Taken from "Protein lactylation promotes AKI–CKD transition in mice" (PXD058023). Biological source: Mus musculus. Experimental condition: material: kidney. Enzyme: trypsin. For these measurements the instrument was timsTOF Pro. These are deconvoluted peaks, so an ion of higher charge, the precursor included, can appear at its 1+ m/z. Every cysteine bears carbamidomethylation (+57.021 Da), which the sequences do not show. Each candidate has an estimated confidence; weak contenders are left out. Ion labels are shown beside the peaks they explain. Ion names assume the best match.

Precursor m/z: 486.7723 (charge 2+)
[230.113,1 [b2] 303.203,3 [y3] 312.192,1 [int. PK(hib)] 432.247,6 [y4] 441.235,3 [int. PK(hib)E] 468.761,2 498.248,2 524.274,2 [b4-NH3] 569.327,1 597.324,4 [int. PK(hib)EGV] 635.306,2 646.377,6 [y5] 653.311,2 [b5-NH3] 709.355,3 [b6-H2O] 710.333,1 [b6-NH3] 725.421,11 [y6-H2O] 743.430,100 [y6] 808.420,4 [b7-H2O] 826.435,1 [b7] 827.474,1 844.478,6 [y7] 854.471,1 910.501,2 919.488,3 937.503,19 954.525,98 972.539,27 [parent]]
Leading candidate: QTPK(hib)EGVK (prob. 90%)
Mods: hydroxyisobutyrylation on K4 | Formula: C42H73N11O15 | Share of listed intensity explained: 58% | Bond coverage: 6 of 7 | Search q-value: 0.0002 | Neutral mass: 971.530 Da | Order not shown by the fragments: G6-V7